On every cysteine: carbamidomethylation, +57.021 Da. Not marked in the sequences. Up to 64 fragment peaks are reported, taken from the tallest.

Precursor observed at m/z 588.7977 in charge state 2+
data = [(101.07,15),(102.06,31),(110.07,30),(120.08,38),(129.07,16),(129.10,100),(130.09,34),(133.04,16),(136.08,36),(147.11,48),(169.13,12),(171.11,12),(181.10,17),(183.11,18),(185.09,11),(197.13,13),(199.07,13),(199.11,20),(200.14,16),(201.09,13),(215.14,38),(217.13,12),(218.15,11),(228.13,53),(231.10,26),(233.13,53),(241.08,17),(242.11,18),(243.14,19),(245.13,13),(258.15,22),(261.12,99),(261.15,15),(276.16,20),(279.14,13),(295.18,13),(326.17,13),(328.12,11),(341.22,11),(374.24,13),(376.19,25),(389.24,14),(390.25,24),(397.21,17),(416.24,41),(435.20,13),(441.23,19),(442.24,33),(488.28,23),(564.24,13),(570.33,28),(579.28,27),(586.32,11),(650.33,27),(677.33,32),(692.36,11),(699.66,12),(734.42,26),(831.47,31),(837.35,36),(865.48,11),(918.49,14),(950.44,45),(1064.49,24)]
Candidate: EESPFVNINK 0.99
Modifications: none
Chemical formula: C52H81N13O18
Precursor error: -1.2 ppm
Explained intensity: 32%
Backbone bonds with an ion: 7 of 9
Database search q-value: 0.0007
Species: Homo sapiens
Observed mass: 1175.581 Da
Order taken from the database: F5-V6
Ions assigned: 102.06 is a1; 120.08 is imm. F; 129.10 is y1-H2O; 130.09 is y1-NH3; 147.11 is y1; 231.10 is a2; 241.08 is b2-H2O; 261.15 is y2; 328.12 is b3-H2O; 374.24 is y3; 416.24 is y7(2+); 488.28 is y4; 570.33 is y5-NH3; 734.42 is y6; 831.47 is y7; 918.49 is y8
Probable co-eluting peptide: INLCLECQK, charge 2, m/z 589.29; its peaks: 228.13 is b2; 341.22 is b3; 435.20 is y3; 564.24 is y4; 837.35 is y6; 950.44 is y7; 1064.49 is y8

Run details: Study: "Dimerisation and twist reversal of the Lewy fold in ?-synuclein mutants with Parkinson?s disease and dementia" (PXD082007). The origin of the sample is Homo sapiens. The proteins underwent trypsin digestion. The experiment used HCD for fragmentation.